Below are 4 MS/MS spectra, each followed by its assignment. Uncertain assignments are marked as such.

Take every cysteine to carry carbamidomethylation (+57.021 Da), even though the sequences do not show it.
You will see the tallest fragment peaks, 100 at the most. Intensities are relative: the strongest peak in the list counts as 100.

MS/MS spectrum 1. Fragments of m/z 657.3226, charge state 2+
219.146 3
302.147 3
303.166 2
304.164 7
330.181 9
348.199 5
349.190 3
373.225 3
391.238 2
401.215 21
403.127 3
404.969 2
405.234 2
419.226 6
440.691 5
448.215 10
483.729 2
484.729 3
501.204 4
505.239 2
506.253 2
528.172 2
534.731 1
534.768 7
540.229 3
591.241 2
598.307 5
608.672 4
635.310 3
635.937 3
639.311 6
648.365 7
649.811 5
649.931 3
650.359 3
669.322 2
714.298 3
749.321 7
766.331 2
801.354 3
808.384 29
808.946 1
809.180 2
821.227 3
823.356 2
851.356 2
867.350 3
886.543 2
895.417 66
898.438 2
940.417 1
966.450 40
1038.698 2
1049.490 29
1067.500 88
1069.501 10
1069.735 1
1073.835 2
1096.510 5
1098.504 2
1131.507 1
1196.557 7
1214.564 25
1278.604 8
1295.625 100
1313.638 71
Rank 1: VFTASCDKTAK[hydroxyisobutyryl] - possible or VFTASCDK[hydroxyisobutyryl]TAK - unlikely
Localization is not certain.
Peaks accounted for for the first candidate: 405.234 [y3] | 648.365 [y5] | 808.384 [y6] | 895.417 [y7] | 448.215 [y7²⁺] | 966.450 [y8] | 483.729 [y8²⁺] | 1067.500 [y9] | 1214.564 [y10] | 419.226 [b4] | 506.253 [b5] | 1049.490 [y9-H2O] | 1196.557 [y10-H2O] | 330.181 [b3-H2O] | 401.215 [b4-H2O] | 219.146 [a2] | 1313.638 [p]

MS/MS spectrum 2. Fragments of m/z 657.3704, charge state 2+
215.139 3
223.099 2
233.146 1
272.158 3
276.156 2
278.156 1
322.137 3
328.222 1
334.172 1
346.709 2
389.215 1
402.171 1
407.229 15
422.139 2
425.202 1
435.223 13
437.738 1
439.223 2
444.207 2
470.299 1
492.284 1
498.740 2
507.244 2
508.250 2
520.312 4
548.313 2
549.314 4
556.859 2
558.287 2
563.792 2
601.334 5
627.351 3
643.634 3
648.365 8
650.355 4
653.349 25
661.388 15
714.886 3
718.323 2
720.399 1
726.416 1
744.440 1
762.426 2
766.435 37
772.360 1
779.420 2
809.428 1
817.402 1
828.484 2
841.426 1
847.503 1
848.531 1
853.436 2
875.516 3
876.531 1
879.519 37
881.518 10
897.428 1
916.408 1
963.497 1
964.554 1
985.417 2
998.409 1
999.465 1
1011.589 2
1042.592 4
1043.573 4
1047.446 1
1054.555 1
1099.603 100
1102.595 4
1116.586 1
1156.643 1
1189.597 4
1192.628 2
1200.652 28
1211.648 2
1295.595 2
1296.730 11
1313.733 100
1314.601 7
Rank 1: ITGYIIK[hydroxyisobutyryl]YEK - probable
Modified residues: hydroxyisobutyrylation on K7
Formula: C63H100N12O18
Explained intensity: 75%
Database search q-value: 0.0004
Protein's organism: Mus musculus
Residues the ladder does not order: E9-K10
Peaks accounted for: 276.156 [y2] | 439.223 [y3] | 653.349 [y4] | 766.435 [y5] | 879.519 [y6] | 1042.592 [y7] | 1099.603 [y8] | 1200.652 [y9] | 215.139 [b2] | 272.158 [b3] | 435.223 [b4] | 548.313 [b5] | 661.388 [b6] | 875.516 [b7] | 407.229 [a4] | 520.312 [a5] | 648.365 [p-H2O²⁺] | 1313.733 [p] | 322.137 [int. TGY] | 328.222 [int. IK[hydroxyisobutyryl]] | 507.244 [int. K[hydroxyisobutyryl]YE]

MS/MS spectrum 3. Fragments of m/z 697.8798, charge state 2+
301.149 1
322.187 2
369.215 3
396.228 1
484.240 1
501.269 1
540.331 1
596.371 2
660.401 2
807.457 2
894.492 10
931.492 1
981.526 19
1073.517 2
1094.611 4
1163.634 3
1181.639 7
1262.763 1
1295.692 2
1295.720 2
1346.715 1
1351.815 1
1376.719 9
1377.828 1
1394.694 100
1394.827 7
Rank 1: VNSLSSFK[hydroxyisobutyryl]EAVK - probable
Modified residues: hydroxyisobutyrylation on K8
Formula: C62H103N15O21
Explained intensity: 29%
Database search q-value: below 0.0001
Protein's organism: Mus musculus
Residues the ladder does not order: K8-K12
Peaks accounted for: 660.401 [y5] | 807.457 [y6] | 894.492 [y7] | 981.526 [y8] | 1094.611 [y9] | 1181.639 [y10] | 1295.692 [y11] | 301.149 [b3] | 501.269 [b5] | 1163.634 [y10-H2O] | 396.228 [b4-H2O] | 484.240 [b5-NH3] | 931.492 [b8-H2O]

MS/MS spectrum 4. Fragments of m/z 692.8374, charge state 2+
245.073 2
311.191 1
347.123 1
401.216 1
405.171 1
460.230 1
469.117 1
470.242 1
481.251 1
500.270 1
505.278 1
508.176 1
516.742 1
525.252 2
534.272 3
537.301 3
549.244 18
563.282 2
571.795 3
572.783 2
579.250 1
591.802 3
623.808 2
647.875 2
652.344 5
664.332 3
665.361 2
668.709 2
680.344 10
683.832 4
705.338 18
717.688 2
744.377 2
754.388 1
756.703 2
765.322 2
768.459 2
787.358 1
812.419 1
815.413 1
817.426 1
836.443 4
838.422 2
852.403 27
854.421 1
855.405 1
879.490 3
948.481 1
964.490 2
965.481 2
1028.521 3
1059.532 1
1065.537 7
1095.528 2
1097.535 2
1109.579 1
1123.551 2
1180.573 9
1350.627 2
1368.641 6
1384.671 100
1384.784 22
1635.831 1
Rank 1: GFGGK[hydroxyisobutyryl]FGVQMDR - likely
Peaks accounted for: 549.244 [y4] | 705.338 [y6] | 852.403 [y7] | 1123.551 [y9] | 1180.573 [y10] | 664.332 [y11²⁺] | 680.344 [b6] | 836.443 [b8] | 964.490 [b9] | 1095.528 [b10] | 525.252 [y8-NH3²⁺] | 652.344 [a6] | 683.832 [p-H2O²⁺] | 1384.671 [p]

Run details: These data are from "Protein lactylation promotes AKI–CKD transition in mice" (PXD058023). Sample origin: Mus musculus. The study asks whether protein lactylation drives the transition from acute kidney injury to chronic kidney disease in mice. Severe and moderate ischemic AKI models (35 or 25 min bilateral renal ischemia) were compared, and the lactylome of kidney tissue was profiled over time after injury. The protein sample was treated with trypsin for digestion. Analysis was carried out on timsTOF Pro. Multiply charged fragments may be listed at their singly charged m/z, since the data were charge-deconvoluted.